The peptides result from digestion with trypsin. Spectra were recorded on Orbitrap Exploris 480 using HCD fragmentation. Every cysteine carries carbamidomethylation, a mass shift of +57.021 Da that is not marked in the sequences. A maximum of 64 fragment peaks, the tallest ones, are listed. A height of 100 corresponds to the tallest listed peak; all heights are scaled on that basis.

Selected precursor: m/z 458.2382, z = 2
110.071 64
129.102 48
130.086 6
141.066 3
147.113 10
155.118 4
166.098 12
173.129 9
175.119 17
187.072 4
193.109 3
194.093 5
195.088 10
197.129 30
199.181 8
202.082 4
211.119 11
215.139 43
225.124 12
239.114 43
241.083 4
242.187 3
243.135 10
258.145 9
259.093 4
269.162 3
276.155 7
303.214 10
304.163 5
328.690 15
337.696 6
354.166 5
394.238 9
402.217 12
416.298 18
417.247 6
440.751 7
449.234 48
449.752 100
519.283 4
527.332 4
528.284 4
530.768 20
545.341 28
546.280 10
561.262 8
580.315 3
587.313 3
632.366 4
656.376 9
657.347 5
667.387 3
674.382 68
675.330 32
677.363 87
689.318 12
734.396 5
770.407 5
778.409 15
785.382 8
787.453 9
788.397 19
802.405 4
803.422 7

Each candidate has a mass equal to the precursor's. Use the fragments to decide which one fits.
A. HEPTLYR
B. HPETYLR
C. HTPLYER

Answer: C

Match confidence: very strong
Ion assignments:
677.363 → y5
110.071 → imm H
449.234 → prec-H2O++
239.114 → b2
175.119 → y1
778.409 → y6
211.119 → a2
304.163 → y2
580.315 → y4